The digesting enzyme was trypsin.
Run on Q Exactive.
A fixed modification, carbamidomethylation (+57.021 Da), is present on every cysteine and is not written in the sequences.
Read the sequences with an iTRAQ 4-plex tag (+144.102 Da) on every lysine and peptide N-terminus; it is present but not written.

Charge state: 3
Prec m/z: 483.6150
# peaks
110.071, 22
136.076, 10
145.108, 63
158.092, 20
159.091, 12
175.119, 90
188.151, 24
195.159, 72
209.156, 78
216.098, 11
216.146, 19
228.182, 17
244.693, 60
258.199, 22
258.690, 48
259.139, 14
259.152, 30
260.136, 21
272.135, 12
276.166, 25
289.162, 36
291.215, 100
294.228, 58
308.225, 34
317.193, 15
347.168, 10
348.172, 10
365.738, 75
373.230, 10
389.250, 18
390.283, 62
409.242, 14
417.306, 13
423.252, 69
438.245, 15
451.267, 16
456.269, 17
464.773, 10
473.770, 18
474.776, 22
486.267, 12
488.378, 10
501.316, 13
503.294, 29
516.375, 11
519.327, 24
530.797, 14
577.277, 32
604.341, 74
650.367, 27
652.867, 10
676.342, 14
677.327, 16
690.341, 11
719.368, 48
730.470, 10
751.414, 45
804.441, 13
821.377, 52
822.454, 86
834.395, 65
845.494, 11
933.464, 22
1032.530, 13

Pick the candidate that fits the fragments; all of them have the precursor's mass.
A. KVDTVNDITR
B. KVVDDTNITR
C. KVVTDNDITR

(B)
How many b and y ions match? 10 for A, 19 for B and 12 for C.

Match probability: 0.99
Marked peaks: y1+ (175.119) | b1++ (209.156) | b4++ (365.738) | y5+ (604.341) | b5++ (423.252) | y7+ (834.395) | cleaved tag (145.108) | y6+ (719.368) | b2++ (258.690) | b3++ (308.225) | y4+ (503.294) | y2+ (276.166) | y8+ (933.464) | y1-NH3+ (158.092) | y3+ (389.250) | y2-NH3+ (259.139) | b7++ (530.797) | y9+ (1032.530) | b1+ (417.306) | y4-NH3+ (486.267) | b5+ (845.494) | b2+ (516.375) | int TN (216.098) | b6-H2O++ (464.773) | a2+ (488.378) | b4+ (730.470)